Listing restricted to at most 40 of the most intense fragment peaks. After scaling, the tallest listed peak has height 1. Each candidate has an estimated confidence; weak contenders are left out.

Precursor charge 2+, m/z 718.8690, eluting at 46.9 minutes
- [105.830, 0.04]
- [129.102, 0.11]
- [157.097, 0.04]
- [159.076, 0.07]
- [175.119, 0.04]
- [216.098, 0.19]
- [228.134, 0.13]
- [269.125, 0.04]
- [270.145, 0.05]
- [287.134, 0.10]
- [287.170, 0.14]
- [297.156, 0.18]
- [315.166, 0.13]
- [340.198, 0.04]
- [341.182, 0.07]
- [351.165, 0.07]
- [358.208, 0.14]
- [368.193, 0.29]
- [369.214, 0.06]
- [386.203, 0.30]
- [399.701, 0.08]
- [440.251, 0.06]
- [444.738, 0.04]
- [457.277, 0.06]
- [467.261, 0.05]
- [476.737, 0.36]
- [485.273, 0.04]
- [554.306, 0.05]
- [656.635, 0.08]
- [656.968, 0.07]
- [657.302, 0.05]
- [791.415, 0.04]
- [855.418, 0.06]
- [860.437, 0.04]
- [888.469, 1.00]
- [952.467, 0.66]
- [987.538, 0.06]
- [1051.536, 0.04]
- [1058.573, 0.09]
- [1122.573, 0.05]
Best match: SAGVAVPGPM[Oxidation]GPAGPR (0.99)
PTMs: oxidation on M10
Molecular formula: C61H101N19O19S
Monoisotopic mass: 1435.7242 Da
Cleavages seen: 9 of 15
Precursor neutral mass: 1435.723 Da
Order not shown by the fragments: S1-A2, P9-M10, G11-P15
Assigned peaks: 129.102 int(GV-28), 157.097 int(GV), 159.076 b2, 175.119 y1, 216.098 b3, 228.134 int(AGV), 287.170 a4, 297.156 b4-18, 315.166 b4, 358.208 a5, 368.193 b5-18, 386.203 b5, 399.701 y8^2+, 444.738 y10-64^2+, 457.277 a6, 467.261 b6-18, 476.737 y10^2+, 485.273 b6, 554.306 y6, 791.415 y9-64, 855.418 y9, 888.469 y10-64, 952.467 y10, 987.538 y11-64, 1051.536 y11, 1058.573 y12-64, 1122.573 y12

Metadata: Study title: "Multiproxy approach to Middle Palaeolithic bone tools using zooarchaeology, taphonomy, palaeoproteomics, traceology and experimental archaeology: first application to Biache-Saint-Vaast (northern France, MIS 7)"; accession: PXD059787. Digestion protease: trypsin. Fragmentation used: HCD.